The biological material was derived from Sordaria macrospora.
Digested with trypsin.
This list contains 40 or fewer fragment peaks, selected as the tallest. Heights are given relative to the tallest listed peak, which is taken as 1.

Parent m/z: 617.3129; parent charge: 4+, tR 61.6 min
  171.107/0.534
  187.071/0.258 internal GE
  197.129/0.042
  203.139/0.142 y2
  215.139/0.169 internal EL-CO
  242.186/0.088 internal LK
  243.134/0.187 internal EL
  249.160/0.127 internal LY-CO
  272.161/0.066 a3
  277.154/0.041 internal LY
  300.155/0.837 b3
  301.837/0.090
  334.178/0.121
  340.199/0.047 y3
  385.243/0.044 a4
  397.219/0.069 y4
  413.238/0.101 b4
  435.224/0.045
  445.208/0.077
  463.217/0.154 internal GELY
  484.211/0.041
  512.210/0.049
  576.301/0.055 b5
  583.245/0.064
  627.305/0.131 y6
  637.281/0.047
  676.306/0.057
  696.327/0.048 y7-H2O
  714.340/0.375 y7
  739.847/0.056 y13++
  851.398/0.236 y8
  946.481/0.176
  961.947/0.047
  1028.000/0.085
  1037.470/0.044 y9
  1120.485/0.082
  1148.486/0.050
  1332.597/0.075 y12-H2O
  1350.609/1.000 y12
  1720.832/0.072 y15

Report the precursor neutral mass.
Evaluating 4 × (m/z − 1.00728) gives 2465.222 Da.

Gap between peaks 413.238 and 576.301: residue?
Measured gap 163.063 versus residue mass 163.063: a match to tyrosine (Y).

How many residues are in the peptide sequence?
22 residues long.

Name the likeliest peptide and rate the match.
LGELYGLELKPSEWHSTEGHAL
Assignment confidence: 99%

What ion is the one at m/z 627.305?
Ion: y6. m/z: 627.305. Corresponds to the last 6 residues (TEGHAL), charge 1+.

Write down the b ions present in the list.
b3, b4 and b5.

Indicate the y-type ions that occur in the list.
y2, y3, y4, y6, y7, y8, y9, y12, y13 and y15.

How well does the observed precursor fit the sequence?
m/z calculated: 617.3129. Resulting error: -0.1 ppm.